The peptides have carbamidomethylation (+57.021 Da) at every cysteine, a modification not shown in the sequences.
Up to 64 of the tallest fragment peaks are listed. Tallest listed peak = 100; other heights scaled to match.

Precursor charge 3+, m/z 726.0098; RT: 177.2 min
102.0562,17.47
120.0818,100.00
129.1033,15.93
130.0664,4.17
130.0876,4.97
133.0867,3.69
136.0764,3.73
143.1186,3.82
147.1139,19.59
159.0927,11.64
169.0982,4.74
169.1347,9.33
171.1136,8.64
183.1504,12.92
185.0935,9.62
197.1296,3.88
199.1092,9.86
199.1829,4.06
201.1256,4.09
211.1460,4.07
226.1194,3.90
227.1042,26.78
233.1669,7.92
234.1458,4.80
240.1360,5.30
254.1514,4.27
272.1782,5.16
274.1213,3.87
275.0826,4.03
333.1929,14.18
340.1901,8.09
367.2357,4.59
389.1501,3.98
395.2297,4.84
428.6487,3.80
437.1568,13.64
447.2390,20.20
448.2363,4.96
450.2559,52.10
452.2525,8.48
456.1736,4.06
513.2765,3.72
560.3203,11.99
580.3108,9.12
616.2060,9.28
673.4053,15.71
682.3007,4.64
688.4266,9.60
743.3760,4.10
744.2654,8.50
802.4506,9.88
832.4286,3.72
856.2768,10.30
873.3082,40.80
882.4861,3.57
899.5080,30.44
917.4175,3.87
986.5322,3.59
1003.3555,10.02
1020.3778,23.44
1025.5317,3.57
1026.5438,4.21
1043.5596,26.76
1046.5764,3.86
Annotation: imm E 102.0562; imm F 120.0818; y1-H2O 129.1033; y1-NH3 130.0876; int(LG-CO) 143.1186; y1 147.1139; imm W 159.0927; int(LG) 171.1136; a2 185.0935; int(PE-CO) 199.1092; int(PQ) 226.1194; int(PE) 227.1042; y2 333.1929; int(PEL) 340.1901; y3 447.2390; y7++ 450.2559; b4 456.1736; y9-H2O++ 513.2765; y4 560.3203; b5 616.2060; y5 673.4053; b6 744.2654; y6 802.4506; b7-NH3 856.2768; b7 873.3082; y7-NH3 882.4861; y7 899.5080; y8 986.5322; b8-NH3 1003.3555; b8 1020.3778; y9-H2O 1025.5317; y9-NH3 1026.5438; y9 1043.5596
Likeliest peptide: DPQN[Deamidated]CQEFLGSPELINWK - moderate, 65% / DPQ[Deamidated]NCQEFLGSPELINWK - very low, 35%
Too few site-determining ions to place the modification firmly.
Protein: Glycine N-acyltransferase (GLYAT, Q6IB77) | Position in protein: 82-99 | Measured neutral mass: 2175.008 Da

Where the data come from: The origin of the sample is Homo sapiens. The sample: method: Q Exactive, LC-MS/MS. The enzyme used for digestion was trypsin. Peptide fragmentation: HCD.